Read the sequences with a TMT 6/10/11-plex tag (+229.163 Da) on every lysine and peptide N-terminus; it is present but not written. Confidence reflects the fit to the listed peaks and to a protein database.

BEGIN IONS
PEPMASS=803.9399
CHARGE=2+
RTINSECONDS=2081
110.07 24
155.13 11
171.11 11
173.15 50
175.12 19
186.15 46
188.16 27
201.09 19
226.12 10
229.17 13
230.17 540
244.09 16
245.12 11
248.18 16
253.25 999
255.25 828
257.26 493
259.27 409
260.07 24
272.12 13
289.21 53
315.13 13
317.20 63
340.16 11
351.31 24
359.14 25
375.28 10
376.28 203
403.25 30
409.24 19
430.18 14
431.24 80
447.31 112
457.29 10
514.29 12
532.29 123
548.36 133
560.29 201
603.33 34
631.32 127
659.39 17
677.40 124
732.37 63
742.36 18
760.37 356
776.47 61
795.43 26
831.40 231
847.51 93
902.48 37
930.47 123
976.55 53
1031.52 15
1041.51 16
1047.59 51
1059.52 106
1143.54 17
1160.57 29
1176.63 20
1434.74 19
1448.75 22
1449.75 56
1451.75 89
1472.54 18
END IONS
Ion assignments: 376.28: y_1 +K, 447.31: y_2 +A, 548.36: y_3 +T, 677.40: y_4 +E, 776.47: y_5 +V, 847.51: y_6 +A, 976.55: y_7 +E, 1047.59: y_8 +A, 1176.63: y_9 +E, 317.20: b_1 +S, 431.24: b_2 +N, 560.29: b_3 +E, 631.32: b_4 +A, 760.37: b_5 +E, 831.40: b_6 +A, 930.47: b_7 +V, 1059.52: b_8 +E, 1160.57: b_9 +T, 659.39: y_4-H2O, 742.36: b_5-H2O, 1041.51: b_8-H2O, 1143.54: b_9-NH3, 289.21: a_1, 403.25: a_2, 532.29: a_3, 603.33: a_4, 732.37: a_5, 902.48: a_7, 1031.52: a_8, 795.43: prec-NH3++, 272.12: int. AEA, 315.13: int. NEA, 230.17: whole tag
Interpretation: SNEAEAVETAK (0.99)
Modified residues: only the fixed ones
Precursor mass error: +2.3 ppm
Backbone bonds with an ion: 10 of 10
Observed mass: 1605.865 Da
Stretches of unproven order: none

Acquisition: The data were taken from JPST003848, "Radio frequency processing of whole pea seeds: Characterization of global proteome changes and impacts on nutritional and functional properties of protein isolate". The sample is from Lathyrus oleraceus subsp. oleraceus. The protein sample was treated with trypsin for digestion. Instrument used: Q Exactive.